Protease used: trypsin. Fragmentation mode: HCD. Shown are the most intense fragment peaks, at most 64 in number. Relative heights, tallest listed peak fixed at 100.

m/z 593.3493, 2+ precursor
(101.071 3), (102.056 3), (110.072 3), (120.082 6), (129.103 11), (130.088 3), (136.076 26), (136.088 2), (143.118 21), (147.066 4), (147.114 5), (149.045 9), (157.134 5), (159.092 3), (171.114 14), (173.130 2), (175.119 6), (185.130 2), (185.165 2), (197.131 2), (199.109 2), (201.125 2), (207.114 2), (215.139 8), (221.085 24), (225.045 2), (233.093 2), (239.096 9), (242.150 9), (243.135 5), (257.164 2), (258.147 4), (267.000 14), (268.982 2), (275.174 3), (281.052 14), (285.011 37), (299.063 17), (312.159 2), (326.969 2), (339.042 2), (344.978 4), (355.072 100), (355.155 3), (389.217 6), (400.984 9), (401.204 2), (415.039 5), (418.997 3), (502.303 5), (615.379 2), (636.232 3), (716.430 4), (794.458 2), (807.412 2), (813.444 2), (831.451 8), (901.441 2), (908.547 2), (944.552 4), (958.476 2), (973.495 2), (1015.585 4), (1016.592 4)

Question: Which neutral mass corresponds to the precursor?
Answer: Multiplying (m/z − 1.00728) by 2 gives a neutral mass of 1184.684 Da.

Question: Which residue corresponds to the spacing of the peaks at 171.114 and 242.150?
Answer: The gap comes to 71.036. The residue that fits is alanine (A), residue mass 71.037.

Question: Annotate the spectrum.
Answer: 147.114: y1 | 275.174: y2 | 389.217: y3 | 502.303: y4 | 615.379: y5 | 716.430: y6 | 944.552: y8 | 1015.585: y9 | 171.114: b2 | 242.150: b3 | 129.103: y1-H2O | 130.088: y1-NH3 | 257.164: y2-H2O | 258.147: y2-NH3 | 813.444: y7-H2O | 143.118: a2 | 101.071: imm. Q | 1016.592: y9 13C

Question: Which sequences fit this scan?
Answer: AVALDTILNQK [99%]

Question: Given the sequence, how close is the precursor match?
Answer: Calculation gives m/z 593.3455, hence an error of +6.4 ppm.

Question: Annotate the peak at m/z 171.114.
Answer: The peak at m/z 171.114 is b2: the first 2 residues (AV), charge 1+.